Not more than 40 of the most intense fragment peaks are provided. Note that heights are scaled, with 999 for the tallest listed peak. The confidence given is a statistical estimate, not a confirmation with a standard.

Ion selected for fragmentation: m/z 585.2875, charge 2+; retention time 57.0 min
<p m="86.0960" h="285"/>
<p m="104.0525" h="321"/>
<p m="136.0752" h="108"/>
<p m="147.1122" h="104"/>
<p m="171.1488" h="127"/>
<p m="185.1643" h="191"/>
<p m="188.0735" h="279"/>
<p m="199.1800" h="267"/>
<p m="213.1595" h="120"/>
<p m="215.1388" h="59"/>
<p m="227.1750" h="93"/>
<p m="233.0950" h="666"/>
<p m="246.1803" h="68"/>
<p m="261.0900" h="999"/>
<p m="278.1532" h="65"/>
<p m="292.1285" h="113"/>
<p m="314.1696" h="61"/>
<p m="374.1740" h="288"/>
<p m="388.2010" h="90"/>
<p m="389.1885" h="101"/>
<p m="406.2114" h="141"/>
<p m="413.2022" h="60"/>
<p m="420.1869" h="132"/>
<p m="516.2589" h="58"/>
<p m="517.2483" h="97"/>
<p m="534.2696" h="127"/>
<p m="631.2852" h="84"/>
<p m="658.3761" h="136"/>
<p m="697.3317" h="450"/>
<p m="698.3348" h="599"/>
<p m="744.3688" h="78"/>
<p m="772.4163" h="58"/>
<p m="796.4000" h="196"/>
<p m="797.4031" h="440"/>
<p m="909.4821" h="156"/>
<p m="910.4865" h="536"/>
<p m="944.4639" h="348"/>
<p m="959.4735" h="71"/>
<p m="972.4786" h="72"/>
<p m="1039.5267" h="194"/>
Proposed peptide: MELVYQQMK
Estimated probability: 99%
Elemental formula: C51H84N12O15S2; Bonds covered: 7 of 8; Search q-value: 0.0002
Peak annotations:
<p m="86.0960" h="285"/> [immonium L/I]
<p m="104.0525" h="321"/> [immonium M]
<p m="136.0752" h="108"/> [immonium Y]
<p m="147.1122" h="104"/> [y1]
<p m="171.1488" h="127"/> [none]
<p m="185.1643" h="191"/> [LV-CO internal]
<p m="188.0735" h="279"/> [none]
<p m="199.1800" h="267"/> [none]
<p m="213.1595" h="120"/> [LV internal]
<p m="215.1388" h="59"/> [none]
<p m="227.1750" h="93"/> [none]
<p m="233.0950" h="666"/> [a2]
<p m="246.1803" h="68"/> [none]
<p m="261.0900" h="999"/> [b2]
<p m="278.1532" h="65"/> [y2]
<p m="292.1285" h="113"/> [YQ internal]
<p m="314.1696" h="61"/> [none]
<p m="374.1740" h="288"/> [b3]
<p m="388.2010" h="90"/> [y3-H2O]
<p m="389.1885" h="101"/> [y3-NH3]
<p m="406.2114" h="141"/> [y3]
<p m="413.2022" h="60"/> [none]
<p m="420.1869" h="132"/> [YQQ internal]
<p m="516.2589" h="58"/> [y4-H2O]
<p m="517.2483" h="97"/> [y4-NH3]
<p m="534.2696" h="127"/> [y4]
<p m="631.2852" h="84"/> [none]
<p m="658.3761" h="136"/> [none]
<p m="697.3317" h="450"/> [y5]
<p m="698.3348" h="599"/> [none]
<p m="744.3688" h="78"/> [none]
<p m="772.4163" h="58"/> [none]
<p m="796.4000" h="196"/> [y6]
<p m="797.4031" h="440"/> [none]
<p m="909.4821" h="156"/> [y7]
<p m="910.4865" h="536"/> [none]
<p m="944.4639" h="348"/> [none]
<p m="959.4735" h="71"/> [none]
<p m="972.4786" h="72"/> [none]
<p m="1039.5267" h="194"/> [none]

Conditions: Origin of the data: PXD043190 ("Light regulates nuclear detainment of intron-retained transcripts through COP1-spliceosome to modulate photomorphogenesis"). Organism: Arabidopsis thaliana. The study asks how light and the E3 ligase COP1 control intron retention and nuclear detainment of intron-retained transcripts through the spliceosome during Arabidopsis seedling photomorphogenesis. For this proteomics part, tagged dominant cop1-6 suppressor proteins (DCS1–DCS6) were immunoprecipitated from overexpression lines, and co-purified proteins were identified to define the DCS interactomes and their links to the spliceosome. Experimental condition: genotype: DCS3 overexpression (HA tag); treatment: immunoprecipitation bait DCS3 (HA tag). Digestion enzyme: trypsin. MS2 spectra: HCD, acquired on Orbitrap Fusion.